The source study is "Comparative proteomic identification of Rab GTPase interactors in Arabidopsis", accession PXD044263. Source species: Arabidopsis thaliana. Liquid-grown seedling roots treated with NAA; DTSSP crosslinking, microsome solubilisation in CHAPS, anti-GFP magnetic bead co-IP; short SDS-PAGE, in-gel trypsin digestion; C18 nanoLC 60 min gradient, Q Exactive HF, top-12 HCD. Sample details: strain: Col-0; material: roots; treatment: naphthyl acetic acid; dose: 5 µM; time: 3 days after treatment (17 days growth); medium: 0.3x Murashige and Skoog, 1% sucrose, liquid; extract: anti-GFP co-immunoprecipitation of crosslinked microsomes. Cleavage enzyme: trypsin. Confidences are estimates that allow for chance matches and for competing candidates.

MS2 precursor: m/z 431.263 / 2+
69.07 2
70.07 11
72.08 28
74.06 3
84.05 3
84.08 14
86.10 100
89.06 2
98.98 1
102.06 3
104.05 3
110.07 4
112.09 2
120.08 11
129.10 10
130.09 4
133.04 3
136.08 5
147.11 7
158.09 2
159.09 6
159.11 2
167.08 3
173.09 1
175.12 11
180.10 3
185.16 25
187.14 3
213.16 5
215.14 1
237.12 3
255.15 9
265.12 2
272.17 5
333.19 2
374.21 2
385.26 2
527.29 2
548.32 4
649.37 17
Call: VITYLPR
Posterior probability: 99%
PTMs: none; Calculated mass: 860.5120 Da; Intensity explained: 73%; Bond coverage: 5 of 6; Precursor neutral mass: 860.511 Da; Order not fixed by the main ion series: V1-I2
Fragment matches: 86.10 [immonium L/I], 72.08 [immonium V], 185.16 [a2], 649.37 [y5], 175.12 [y1], 70.07 [immonium P], 255.15 [y2-NH3], 136.08 [immonium Y], 272.17 [y2], 213.16 [b2], 548.32 [y4], 237.12 [internal TY-CO], 187.14 [internal IT-CO], 74.06 [immonium T], 385.26 [y3], 158.09 [y1-NH3], 265.12 [internal TY], 112.09 [immonium R-NH3], 215.14 [internal IT]